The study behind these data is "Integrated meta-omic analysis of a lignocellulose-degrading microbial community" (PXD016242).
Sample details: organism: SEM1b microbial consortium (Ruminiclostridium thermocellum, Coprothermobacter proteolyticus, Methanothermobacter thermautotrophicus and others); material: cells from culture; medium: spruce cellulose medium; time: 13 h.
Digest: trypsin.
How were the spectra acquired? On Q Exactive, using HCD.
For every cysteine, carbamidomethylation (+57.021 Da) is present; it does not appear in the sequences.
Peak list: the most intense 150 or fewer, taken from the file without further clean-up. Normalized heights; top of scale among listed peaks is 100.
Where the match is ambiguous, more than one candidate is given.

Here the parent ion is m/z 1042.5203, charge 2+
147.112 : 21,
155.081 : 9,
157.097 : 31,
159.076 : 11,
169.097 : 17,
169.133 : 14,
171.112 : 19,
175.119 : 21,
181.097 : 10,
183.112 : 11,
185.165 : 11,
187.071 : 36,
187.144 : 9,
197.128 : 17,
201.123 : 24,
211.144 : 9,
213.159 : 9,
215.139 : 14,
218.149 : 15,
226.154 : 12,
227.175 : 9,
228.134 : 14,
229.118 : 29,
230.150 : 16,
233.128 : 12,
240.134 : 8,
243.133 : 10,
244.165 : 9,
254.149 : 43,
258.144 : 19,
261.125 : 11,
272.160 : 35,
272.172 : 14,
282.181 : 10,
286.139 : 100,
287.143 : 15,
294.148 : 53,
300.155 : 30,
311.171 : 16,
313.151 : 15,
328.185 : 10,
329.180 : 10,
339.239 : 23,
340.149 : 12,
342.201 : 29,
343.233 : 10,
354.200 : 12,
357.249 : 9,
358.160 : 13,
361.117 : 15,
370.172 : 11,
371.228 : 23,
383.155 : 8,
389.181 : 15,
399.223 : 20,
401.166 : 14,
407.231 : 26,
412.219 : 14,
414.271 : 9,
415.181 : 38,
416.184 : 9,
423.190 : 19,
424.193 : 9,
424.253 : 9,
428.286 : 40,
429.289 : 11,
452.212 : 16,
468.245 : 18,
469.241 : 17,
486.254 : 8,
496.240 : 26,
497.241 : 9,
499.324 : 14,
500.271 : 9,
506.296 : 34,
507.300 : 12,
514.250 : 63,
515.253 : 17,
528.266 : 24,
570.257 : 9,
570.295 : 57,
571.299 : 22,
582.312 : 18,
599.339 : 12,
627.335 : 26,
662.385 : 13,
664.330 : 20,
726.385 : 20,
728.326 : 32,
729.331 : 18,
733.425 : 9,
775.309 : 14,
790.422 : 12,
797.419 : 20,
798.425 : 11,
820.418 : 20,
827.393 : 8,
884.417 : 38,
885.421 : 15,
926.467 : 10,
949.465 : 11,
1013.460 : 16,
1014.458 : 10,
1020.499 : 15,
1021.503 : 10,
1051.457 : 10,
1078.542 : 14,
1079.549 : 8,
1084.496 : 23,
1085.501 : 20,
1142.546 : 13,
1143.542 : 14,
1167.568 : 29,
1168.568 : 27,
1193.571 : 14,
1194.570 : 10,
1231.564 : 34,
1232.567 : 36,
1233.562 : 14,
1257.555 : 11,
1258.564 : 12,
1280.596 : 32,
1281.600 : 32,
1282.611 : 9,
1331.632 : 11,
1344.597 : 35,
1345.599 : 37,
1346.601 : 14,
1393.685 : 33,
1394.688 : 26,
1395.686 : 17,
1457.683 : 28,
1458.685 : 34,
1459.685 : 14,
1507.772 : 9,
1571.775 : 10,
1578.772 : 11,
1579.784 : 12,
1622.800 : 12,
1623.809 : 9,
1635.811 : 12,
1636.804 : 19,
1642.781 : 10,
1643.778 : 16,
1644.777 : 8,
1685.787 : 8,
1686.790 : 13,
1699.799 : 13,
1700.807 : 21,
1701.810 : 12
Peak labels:
y1 +K	147.112
y2 +M(ox)	294.148
y3 +I	407.231
y4 +Y	570.295
y6 +GV	726.385
y7 +A	797.419
y8 +E	926.467
y10 +SE	1142.546
y11 +D	1257.555
y12 +S	1344.597
y13 +L	1457.683
y15 +DI	1685.787
b2 +VG	157.097
b3 +E	286.139
b4 +I	399.223
b5 +D	514.250
b6 +I	627.335
y2-CH4SO	230.150
y3-CH4SO	343.233
y4-CH4SO	506.296
y6-CH4SO	662.385
y7-CH4SO	733.425
y10-CH4SO	1078.542
y11-CH4SO	1193.571
y12-CH4SO	1280.596
y13-CH4SO	1393.685
b5-H2O	496.240
a3	258.144
a4	371.228
a5	486.254
a6	599.339
internal AGV	228.134
internal GEI	300.155
internal EID-H2O	340.149
internal IDI	342.201
internal EID	358.160
internal GEID	415.181
b3 isotope	287.143
internal GEID isotope	416.184
b5-H2O isotope	497.241
y4-CH4SO isotope	507.300
b5 isotope	515.253
y4 isotope	571.299
y7 isotope	798.425
y10-CH4SO isotope	1079.549
y10 isotope	1143.542
y11-CH4SO isotope	1194.570
y11 isotope	1258.564
y12-CH4SO isotope	1281.600
y12-CH4SO 2nd isotope	1282.611
y12 isotope	1345.599
y12 2nd isotope	1346.601
y13-CH4SO isotope	1394.688
y13-CH4SO 2nd isotope	1395.686
y13 isotope	1458.685
y13 2nd isotope	1459.685
y15 isotope	1686.790
Proposed peptides:
- VGEIDILSDSEEAGVYIM(ox)K, 90%
Chemical formula: C90H146N20O34S
Explained intensity: 47%
Bond coverage: 15 of 18
Protein match: Homoserine O-acetyltransferase (metAA, A3DGI7)
Position in protein: 205-223
Species: Acetivibrio thermocellus
Order taken from the database: V1-G2, S10-E11, G14-V15